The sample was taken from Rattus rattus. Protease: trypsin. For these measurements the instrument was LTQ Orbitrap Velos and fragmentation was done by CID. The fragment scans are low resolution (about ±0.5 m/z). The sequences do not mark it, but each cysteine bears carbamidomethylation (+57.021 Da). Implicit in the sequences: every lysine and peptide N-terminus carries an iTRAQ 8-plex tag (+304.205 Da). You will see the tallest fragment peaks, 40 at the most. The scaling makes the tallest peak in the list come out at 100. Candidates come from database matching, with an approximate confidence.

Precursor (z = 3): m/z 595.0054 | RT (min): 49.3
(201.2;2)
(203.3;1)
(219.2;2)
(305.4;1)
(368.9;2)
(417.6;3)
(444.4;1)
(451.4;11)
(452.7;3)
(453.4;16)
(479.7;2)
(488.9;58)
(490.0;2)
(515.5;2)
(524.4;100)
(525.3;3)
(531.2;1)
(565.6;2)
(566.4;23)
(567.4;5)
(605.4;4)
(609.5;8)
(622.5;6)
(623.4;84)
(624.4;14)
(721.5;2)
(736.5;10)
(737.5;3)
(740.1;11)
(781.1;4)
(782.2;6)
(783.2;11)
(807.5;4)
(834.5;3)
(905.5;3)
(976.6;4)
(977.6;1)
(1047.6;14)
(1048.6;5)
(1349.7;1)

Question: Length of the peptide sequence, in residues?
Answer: 12 residues.

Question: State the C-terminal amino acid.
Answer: Lysine (K)

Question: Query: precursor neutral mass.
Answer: 1781.994 Da [(m/z − 1.00728) × 3].

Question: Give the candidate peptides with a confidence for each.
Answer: SEAELAAALGDK, probability 0.99

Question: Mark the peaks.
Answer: 368.9 -> y4^2, 451.4 -> y1, 453.4 -> b6^2, 488.9 -> b7^2, 524.4 -> b8^2, 566.4 -> y2, 567.4 -> y2 13C, 605.4 -> y3-18, 609.5 -> b10^2, 623.4 -> y3, 624.4 -> y3 13C, 736.5 -> y4, 737.5 -> y4 13C, 807.5 -> y5, 834.5 -> b5, 905.5 -> b6, 976.6 -> b7, 977.6 -> b7 13C, 1047.6 -> b8, 1048.6 -> b8 13C

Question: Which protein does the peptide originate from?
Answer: Lamin B2 (Lmnb2, D3ZLC1, Rattus norvegicus), residues 155 to 166.

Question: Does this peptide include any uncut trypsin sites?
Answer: None were missed.

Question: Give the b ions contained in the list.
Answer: b5, b6, b7, b8 and b10.